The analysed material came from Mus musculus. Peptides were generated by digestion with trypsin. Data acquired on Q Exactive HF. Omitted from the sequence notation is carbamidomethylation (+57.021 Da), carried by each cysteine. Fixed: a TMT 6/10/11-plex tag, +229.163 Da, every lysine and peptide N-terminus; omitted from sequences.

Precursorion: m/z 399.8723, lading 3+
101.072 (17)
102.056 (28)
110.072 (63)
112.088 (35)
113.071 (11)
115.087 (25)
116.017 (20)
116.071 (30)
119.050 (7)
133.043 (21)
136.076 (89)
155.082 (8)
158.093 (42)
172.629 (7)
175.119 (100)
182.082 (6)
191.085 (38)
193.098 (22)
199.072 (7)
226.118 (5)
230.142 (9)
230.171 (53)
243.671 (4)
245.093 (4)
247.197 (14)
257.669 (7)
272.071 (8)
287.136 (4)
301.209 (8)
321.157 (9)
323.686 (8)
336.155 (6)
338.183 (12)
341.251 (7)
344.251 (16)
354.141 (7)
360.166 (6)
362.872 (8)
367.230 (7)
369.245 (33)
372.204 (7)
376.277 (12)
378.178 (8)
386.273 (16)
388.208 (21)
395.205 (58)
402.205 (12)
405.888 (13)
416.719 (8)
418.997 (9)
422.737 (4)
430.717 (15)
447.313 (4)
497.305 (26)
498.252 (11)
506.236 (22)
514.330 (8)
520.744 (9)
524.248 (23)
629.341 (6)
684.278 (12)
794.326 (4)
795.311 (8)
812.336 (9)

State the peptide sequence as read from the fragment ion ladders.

Neutral mass 1196.595 Da (precursor m/z 399.8723, 3+).

y series read C-terminus first; origin at water plus a proton (19.018):
y1 175.119: +156.101 = R
y2 338.183: +163.064 = Y
y3 395.205: +57.022 = G
y4 524.248: +129.043 = E
y5 684.278: +160.030 = C(+57.02)
y6 812.336: +128.058 = Q
From the final y ion to the whole peptide (MH+): 385.27 = R with the terminal +229.16

Start at 1.007 (a proton) and follow the b series from the N-terminus:
b1 386.273: +385.266 = R with the terminal +229.16
b2 514.330: +128.057 = Q

The matched peptide reads RQCEGYR and has a calculated mass of 1196.592 Da.

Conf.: confident, 99%
Annotated peaks:
y1 175.119
y2 338.183
y3 395.205
y4 524.248
y5 684.278
y6 812.336
b1 386.273
b2 514.330
b2²⁺ 257.669
b4²⁺ 402.205
b5²⁺ 430.717
y1-NH3 158.093
y2-NH3 321.157
y3-NH3 378.178
y4-H2O 506.236
y6-H2O 794.326
y6-NH3 795.311
b2-NH3 497.305
imm(Q) 101.072
imm(E) 102.056
imm(R-NH3) 112.088
imm(C(cam)) 133.043
imm(Y) 136.076
whole tag 230.171